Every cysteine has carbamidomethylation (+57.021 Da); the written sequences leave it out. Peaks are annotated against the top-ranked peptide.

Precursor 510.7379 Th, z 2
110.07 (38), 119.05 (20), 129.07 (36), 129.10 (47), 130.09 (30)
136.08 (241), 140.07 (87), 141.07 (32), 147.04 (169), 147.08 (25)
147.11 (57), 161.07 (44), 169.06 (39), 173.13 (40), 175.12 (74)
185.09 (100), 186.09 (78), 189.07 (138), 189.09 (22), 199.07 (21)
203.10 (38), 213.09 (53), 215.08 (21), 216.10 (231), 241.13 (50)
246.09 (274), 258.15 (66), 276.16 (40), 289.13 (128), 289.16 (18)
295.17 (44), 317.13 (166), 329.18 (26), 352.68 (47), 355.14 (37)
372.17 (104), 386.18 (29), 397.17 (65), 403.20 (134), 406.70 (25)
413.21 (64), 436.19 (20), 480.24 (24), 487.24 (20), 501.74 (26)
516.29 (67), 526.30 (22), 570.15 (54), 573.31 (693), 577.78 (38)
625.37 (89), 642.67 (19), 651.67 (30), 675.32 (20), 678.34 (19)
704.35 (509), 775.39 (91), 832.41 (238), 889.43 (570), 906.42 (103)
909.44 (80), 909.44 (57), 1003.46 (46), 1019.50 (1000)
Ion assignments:
573.31	y5
889.43	y9
704.35	y6
246.09	b3
832.41	y8
317.13	b4
189.07	b2
403.20	y3
289.13	a4
775.39	y7
186.09	int GGA
175.12	y1
516.29	y4
352.68	y6++
161.07	a2
129.07	int GA
386.18	y3-NH3
289.16	y2
ID: MGGAMGINNR
Match confidence: 0.99
Modified residues: none | Precursor error: -2.8 ppm | Matched intensity: 49% | Bond coverage: 9 of 9 | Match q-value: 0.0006 | Species: Homo sapiens | Precursor neutral mass: 1019.461 Da | Specificity: one end was not made by the enzyme

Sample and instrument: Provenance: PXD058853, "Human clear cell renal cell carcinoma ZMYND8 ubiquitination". The biological source of the sample is Homo sapiens. The study asks how the ubiquitin ligase adaptor SPOP modifies ZMYND8 in clear cell renal cell carcinoma and drives mTOR inhibitor resistance. For this dataset, tagged ZMYND8 was co-expressed with ubiquitin and SPOP in 293T cells and immunopurified (anti-HA or anti-Flag) to map ubiquitination sites. Sample conditions: strain: HEK293T; material: cell lysate immunoprecipitate; genotype: overexpression of tagged ZMYND8, ubiquitin and SPOP. The enzyme used for digestion was trypsin. Note that the instrument was LTQ Orbitrap Elite. Fragment peaks have been charge-reduced to 1+ wherever their charge could be determined.